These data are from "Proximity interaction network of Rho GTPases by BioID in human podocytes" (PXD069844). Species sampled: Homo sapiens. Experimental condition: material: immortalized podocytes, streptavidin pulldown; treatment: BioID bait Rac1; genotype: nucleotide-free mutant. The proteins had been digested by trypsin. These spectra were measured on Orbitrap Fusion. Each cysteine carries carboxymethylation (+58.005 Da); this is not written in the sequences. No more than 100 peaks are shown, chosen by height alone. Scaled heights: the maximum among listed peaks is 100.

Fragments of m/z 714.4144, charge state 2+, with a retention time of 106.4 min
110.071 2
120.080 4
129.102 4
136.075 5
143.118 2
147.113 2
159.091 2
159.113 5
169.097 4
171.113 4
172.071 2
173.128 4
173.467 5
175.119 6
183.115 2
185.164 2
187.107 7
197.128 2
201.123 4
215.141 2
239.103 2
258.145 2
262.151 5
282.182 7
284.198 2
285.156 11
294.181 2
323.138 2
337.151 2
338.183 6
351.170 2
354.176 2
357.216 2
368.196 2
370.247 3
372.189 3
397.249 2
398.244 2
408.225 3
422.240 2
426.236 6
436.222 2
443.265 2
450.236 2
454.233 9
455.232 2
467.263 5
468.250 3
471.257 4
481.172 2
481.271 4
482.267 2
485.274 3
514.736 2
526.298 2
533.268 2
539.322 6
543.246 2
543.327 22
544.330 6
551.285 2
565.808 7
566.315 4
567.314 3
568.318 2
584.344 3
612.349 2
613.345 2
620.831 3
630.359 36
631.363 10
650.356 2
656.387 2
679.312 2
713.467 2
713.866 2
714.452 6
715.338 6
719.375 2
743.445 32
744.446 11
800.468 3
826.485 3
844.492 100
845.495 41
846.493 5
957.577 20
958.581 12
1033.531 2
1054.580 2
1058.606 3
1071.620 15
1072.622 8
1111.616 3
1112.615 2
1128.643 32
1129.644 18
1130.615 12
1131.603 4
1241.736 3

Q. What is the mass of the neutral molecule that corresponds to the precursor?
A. Using (m/z − 1.00728) × 2, the mass is 1426.814 Da.

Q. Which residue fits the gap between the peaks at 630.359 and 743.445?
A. The spacing comes out at 113.086. That corresponds to leucine or isoleucine (L/I), residue mass 113.084.

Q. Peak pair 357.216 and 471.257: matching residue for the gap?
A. The distance between the peaks is 114.041, which fits the residue mass of asparagine (N), 114.043.

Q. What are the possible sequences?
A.
#1 VSIGNITLSPAISR: 99%

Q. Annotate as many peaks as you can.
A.
- y8, 844.492
- y8 isotope, 845.495
- y6, 630.359
- y7, 743.445
- y11, 1128.643
- y5, 543.327
- y9, 957.577
- y11 isotope, 1129.644
- y10, 1071.620
- y9 isotope, 958.581
- y7 isotope, 744.446
- IGN internal, 285.156
- y6 isotope, 631.363
- b5-NH3, 454.233
- y10 isotope, 1072.622
- b2, 187.107
- b3-H2O, 282.182
- y5 isotope, 544.330
- y1, 175.119
- y2, 262.151
- y8 2nd isotope, 846.493
- a2, 159.113
- b5, 471.257
- b2-H2O, 169.097
- SI internal, 201.123
- SI-CO internal, 173.128
- IG internal, 171.113
- b6, 584.344
- SIGN internal, 372.189
- y12, 1241.736
- y11-NH3, 1111.616
- y8-H2O, 826.485
- y5-NH3, 526.298
- IT-H2O internal, 197.128
- SIG internal, 258.145
- IGNI internal, 398.244
- y6-H2O, 612.349
- GN internal, 172.071
- IG-CO internal, 143.118
- b5-NH3 isotope, 455.232
- a5, 443.265
- SI-H2O internal, 183.115
- b4, 357.216
- y11-NH3 isotope, 1112.615
- IT internal, 215.141

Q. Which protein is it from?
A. F-BAR domain only protein 2 (FCHO2, Q0JRZ9), residues 379 to 392.

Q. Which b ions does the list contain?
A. b2, b4, b5 and b6.